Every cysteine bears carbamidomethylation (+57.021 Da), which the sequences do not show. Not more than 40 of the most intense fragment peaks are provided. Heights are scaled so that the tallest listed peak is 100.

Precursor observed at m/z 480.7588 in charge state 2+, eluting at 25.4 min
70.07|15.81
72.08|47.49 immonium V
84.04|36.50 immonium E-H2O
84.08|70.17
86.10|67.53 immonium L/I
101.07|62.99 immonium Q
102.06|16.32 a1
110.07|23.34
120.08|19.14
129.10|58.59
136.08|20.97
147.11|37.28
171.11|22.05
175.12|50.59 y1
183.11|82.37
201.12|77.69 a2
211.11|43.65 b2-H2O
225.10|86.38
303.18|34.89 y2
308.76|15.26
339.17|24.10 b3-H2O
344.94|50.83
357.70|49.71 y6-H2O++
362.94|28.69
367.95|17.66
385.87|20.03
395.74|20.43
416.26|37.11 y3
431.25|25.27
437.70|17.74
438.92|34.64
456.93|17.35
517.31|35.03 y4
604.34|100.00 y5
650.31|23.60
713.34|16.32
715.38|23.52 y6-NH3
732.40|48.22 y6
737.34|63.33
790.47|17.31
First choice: EVQSTLQR
Confidence: 0.99
Modifications: none; Chemical formula: C39H69N13O15; Precursor error: -0.6 ppm; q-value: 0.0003; Protein: ATP synthase subunit beta (atpD, A0ABM5M1Y4); Location: 369-376; Order not fixed by the main ion series: E1-V2

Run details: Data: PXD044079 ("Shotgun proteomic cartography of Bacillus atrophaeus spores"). The biological source of the sample is Bacillus atrophaeus ATCC 9372. Recorded for this sample: strain: ATCC 9372; material: spores; extract: SDS-PAGE single band, trypsin digest. The peptides result from digestion with trypsin. Instrument for these spectra: Q Exactive HF.